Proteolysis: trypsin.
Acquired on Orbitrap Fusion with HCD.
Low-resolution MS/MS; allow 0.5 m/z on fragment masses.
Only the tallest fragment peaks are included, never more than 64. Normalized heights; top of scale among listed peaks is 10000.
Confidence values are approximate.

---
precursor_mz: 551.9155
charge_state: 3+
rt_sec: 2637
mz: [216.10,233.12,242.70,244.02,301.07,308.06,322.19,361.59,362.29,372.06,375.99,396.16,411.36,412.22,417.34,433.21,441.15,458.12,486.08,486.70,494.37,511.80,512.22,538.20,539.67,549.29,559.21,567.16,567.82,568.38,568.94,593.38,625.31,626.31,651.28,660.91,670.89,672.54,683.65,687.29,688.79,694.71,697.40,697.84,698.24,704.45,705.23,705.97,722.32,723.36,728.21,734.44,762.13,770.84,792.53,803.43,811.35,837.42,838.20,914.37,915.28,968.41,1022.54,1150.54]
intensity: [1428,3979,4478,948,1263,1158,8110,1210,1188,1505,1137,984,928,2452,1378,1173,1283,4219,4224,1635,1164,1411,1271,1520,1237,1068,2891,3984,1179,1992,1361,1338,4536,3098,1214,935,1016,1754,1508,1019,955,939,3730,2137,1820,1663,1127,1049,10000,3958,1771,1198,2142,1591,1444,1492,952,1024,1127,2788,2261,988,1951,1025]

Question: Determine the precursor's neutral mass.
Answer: 1652.725 Da [(m/z − 1.00728) × 3].

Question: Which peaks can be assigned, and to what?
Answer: 233.12 = a2, 322.19 = y2, 511.80 = y9++, 538.20 = y4, 559.21 = b10++, 625.31 = y5, 697.40 = y12++, 722.32 = y6, 723.36 = y6 13C, 837.42 = y7, 1022.54 = y9, 1150.54 = y10

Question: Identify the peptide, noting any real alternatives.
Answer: EMGWQGKDPSTDFR
Confidence: 0.99